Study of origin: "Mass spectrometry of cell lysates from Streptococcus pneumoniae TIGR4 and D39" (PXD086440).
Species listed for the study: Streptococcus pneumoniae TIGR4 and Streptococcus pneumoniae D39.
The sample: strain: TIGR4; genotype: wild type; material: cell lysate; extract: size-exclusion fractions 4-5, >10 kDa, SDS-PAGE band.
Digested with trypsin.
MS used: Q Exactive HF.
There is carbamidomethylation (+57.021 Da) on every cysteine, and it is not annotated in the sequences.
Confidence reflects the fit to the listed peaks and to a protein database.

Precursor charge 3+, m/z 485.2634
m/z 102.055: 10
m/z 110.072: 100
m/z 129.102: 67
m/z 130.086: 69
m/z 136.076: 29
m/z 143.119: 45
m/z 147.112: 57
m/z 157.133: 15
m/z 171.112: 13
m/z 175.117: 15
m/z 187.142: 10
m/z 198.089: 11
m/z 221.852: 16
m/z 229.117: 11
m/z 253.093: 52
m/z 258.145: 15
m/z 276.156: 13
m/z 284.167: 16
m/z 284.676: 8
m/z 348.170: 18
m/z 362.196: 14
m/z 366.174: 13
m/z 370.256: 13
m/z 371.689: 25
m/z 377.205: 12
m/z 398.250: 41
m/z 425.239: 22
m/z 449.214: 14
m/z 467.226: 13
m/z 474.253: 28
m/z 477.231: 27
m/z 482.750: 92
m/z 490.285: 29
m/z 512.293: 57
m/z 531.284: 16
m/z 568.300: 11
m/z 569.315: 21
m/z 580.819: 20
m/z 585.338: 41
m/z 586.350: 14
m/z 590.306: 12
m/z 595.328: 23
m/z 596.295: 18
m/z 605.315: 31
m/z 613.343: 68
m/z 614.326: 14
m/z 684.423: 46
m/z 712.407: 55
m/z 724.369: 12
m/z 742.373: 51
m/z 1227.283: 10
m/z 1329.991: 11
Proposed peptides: {"RAGINTVHDLTEK": 0.99}
PTMs: none
Molecular formula: C61H104N20O21
Theoretical neutral mass: 1452.7685 Da
Error: -0.1 ppm
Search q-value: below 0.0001
Protein match: DNA-directed RNA polymerase subunit alpha (rpoA, Q04ML1)
Residues: 266-278
Protein's organism: Streptococcus pneumoniae
Stretches of unproven order: R1-I4
Ion assignments:
147.112 → y1
276.156 → y2
377.205 → y3
490.285 → y4
605.315 → y5
742.373 → y6
371.689 → y6²⁺
398.250 → b4
512.293 → b5
613.343 → b6
712.407 → b7
425.239 → b8²⁺
482.750 → b9²⁺
129.102 → y1-H2O
130.086 → y1-NH3
258.145 → y2-H2O
724.369 → y6-H2O
595.328 → b6-H2O
580.819 → b11-H2O²⁺
370.256 → a4
143.119 → int. GI-CO
171.112 → int. GI
229.117 → int. DL
253.093 → int. HD
366.174 → int. HDL
467.226 → int. HDLT
102.055 → Imm-E
110.072 → Imm-H